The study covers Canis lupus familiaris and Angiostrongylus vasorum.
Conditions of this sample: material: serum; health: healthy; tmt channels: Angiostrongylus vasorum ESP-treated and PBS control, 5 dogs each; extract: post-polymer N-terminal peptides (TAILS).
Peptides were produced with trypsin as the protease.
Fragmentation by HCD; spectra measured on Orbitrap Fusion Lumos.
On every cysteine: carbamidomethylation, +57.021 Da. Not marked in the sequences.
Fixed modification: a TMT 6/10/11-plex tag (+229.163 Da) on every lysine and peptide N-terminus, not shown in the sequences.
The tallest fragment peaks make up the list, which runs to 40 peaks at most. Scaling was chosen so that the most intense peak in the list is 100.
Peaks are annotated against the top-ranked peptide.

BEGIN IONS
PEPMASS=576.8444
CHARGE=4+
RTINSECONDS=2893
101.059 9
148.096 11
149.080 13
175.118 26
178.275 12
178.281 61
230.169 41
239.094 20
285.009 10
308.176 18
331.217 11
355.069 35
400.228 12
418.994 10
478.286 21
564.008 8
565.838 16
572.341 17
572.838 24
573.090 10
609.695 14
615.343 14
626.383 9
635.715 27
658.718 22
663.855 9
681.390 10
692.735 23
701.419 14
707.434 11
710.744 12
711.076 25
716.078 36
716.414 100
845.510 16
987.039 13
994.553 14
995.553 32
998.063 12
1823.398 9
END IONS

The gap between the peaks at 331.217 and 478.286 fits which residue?
It works out to 147.069, which fits phenylalanine (F) (residue mass 147.068).

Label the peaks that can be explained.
[(175.118, "y1"), (400.228, "y3"), (707.434, "y8^2"), (845.510, "y10^2"), (564.008, "y10^3"), (609.695, "y11^3"), (658.718, "y12^3"), (331.217, "b1"), (478.286, "b2"), (615.343, "b3"), (308.176, "b3^2"), (635.715, "b10^3"), (710.744, "b12^3"), (572.341, "precursor-H2O^4"), (230.169, "cleaved tag"), (711.076, "b12^3 iso1")]

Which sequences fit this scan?
1) TFHYLKNGQKPQR: 99%